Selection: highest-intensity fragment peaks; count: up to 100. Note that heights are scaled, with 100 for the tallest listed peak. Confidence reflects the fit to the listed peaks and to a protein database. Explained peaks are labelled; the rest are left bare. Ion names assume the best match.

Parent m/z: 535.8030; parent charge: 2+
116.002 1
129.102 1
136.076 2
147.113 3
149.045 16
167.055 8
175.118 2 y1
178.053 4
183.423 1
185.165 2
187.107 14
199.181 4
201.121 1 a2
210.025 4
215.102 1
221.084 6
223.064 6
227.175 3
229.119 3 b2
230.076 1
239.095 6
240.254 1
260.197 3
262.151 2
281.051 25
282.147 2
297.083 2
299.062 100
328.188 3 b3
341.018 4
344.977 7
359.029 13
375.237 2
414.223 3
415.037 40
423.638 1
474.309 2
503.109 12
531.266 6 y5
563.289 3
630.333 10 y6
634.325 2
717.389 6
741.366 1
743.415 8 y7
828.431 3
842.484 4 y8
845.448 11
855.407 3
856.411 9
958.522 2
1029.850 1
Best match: LDVLVNNAGR
Est. probability: 90%
Theoretical neutral mass: 1069.5880 Da; Error: +3.2 ppm; Share of listed intensity explained: 10%; Cleavages seen: 5 of 9

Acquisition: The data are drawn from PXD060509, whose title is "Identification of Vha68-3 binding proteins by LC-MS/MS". The biological material was derived from Drosophila melanogaster. The study identifies proteins that bind Vha68-3 in Drosophila S2 cells. HA-tagged Vha68-3 was expressed and immunoprecipitated with anti-HA beads, and bound proteins were identified by label-free LC-MS/MS and compared with a control immunoprecipitation. Sample details: strain: S2 cell line; material: cells; extract: anti-HA immunoprecipitate, in-gel digest. Digest: trypsin. MS used: Orbitrap Fusion Lumos. Multiply charged fragments may be listed at their singly charged m/z, since the data were charge-deconvoluted.